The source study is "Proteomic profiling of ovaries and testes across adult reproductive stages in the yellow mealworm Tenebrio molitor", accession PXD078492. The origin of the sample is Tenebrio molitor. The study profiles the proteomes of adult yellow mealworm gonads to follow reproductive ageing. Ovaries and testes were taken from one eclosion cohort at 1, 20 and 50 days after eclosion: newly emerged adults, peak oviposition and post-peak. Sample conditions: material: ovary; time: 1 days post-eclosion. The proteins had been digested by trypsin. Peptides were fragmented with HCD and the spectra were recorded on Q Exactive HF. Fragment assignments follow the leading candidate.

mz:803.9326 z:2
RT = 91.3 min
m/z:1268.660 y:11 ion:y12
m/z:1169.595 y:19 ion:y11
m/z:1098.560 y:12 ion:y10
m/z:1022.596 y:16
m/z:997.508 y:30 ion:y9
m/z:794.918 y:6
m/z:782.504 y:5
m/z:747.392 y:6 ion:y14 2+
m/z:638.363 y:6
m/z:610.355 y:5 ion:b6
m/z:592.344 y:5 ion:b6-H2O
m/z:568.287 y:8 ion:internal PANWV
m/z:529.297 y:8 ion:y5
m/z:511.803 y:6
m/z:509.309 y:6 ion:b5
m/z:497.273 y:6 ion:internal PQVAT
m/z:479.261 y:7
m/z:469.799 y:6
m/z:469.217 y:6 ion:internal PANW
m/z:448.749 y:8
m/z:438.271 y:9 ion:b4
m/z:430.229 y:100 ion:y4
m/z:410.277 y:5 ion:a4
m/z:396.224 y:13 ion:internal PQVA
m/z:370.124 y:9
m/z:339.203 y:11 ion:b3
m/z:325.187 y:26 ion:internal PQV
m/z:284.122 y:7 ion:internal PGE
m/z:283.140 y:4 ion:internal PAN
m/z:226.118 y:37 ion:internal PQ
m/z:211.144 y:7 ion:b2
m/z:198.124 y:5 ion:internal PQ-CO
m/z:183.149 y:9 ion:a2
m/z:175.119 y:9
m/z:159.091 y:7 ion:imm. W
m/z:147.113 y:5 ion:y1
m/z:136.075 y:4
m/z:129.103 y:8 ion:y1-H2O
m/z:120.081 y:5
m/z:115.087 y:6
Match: IPQVATPANWVPGEK
Probability correct: 0.99
PTMs: none
Elemental formula: C74H115N19O21
Mass error: -0.5 ppm
Explained intensity: 80%
Bonds covered: 9 of 14
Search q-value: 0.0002
Organism: Tenebrio molitor
Measured neutral mass: 1605.851 Da
Residues the ladder does not order: P7-W10, P12-E14